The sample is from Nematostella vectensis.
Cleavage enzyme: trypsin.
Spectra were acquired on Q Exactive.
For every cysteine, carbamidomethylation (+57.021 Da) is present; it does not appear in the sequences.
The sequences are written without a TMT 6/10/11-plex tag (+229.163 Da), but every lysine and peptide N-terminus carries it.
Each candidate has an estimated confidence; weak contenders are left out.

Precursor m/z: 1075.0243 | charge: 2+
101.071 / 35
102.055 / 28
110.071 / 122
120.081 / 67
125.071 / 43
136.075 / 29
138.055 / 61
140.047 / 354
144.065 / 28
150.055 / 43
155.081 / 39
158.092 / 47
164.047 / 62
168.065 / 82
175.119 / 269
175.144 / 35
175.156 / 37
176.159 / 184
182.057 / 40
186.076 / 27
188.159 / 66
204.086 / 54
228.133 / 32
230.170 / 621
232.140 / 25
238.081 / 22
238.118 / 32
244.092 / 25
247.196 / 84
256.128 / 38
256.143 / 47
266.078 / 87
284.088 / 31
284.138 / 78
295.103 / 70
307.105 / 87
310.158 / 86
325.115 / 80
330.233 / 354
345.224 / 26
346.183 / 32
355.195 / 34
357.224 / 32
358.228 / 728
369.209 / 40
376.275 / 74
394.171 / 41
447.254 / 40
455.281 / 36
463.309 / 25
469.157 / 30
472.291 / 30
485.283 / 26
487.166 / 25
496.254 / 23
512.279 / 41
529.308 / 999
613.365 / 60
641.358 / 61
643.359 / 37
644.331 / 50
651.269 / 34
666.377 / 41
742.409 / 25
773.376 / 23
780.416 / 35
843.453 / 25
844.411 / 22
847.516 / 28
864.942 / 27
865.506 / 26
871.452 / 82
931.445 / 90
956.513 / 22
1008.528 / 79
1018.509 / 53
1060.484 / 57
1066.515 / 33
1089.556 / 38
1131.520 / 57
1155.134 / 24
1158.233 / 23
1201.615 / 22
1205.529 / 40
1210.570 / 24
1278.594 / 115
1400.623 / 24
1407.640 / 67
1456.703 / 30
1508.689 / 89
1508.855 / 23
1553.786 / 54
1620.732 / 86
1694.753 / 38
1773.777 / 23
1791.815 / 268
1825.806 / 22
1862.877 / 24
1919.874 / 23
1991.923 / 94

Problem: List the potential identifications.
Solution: QPWTEFAESAEDGPTVR (99%)

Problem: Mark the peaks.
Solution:
175.119 y1
472.291 y4
529.308 y5
644.331 y6
773.376 y7
844.411 y8
931.445 y9
1060.484 y10
1131.520 y11
1278.594 y12
1407.640 y13
1508.689 y14
1694.753 y15
1791.815 y16
358.228 b1
455.281 b2
641.358 b3
742.409 b4
871.452 b5
1018.509 b6
1089.556 b7
1620.732 b12
158.092 y1-NH3
357.224 y3-H2O
512.279 y5-NH3
1773.777 y16-H2O
330.233 a1
613.365 a3
843.453 a5
1066.515 prec-NH3²⁺
155.081 internal-GP
238.118 internal-GPT-H2O
256.128 internal-GPT
256.143 internal-PW-CO
284.138 internal-PW
355.195 internal-GPTV
101.071 Q immonium
102.055 E immonium
120.081 F immonium
230.170 whole tag